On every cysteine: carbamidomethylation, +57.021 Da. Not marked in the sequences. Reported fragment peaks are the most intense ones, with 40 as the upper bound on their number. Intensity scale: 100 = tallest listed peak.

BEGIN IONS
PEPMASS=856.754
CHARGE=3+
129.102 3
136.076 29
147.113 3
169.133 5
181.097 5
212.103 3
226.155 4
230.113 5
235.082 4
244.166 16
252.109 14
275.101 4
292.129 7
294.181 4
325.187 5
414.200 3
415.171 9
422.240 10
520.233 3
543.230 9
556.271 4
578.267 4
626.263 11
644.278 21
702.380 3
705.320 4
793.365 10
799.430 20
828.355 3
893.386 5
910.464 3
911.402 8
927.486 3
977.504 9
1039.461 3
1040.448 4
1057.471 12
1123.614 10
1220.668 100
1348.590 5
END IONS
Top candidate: NHYQTPSTQYQPPVQPTQTQPK
Certainty: almost certain
Molecular formula: C113H170N32O37 | Calculated mass: 2567.2405 Da | Backbone bonds with an ion: 13 of 21 | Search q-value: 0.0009 | Order not shown by the fragments: N1-H2, P6-S7, T8-Q9, Y10-Q11, P13-V14, T17-Q20
Peak identities: 129.10 = y1-H2O, 136.08 = imm. Y, 147.11 = y1, 212.10 = QT-H2O internal, 226.16 = y2-H2O, 230.11 = QT internal, 235.08 = b2-NH3, 244.17 = y2, 252.11 = b2, 292.13 = YQ internal, 294.18 = PPV internal, 325.19 = PVQ internal, 414.20 = QTPS internal, 415.17 = b3, 422.24 = QPPV internal, 520.23 = b9-H2O++, 543.23 = b4, 556.27 = PTQTQ internal, 626.26 = b5-H2O, 644.28 = b5, 702.38 = y6, 705.32 = PSTQYQ internal, 799.43 = y7, 828.36 = b7, 910.46 = y8-NH3, 911.40 = b8-H2O, 927.49 = y8, 1039.46 = b9-H2O, 1040.45 = b9-NH3, 1057.47 = b9, 1123.61 = y10, 1220.67 = y11, 1348.59 = b11

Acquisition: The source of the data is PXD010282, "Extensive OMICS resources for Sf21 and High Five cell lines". The study's record names Spodoptera frugiperda and Trichoplusia ni. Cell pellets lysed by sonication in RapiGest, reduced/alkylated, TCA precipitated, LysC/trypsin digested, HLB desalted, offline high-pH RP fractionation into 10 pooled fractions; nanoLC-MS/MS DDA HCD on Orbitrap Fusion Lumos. Experimental condition: strain: Sf21; material: cells; extract: tryptic peptides, high pH reversed-phase prefractionated; method: MaxQuant Andromeda peak list, HCD FTMS. Proteolysis: trypsin. The software merged each recognised isotope cluster into one peak at charge 1.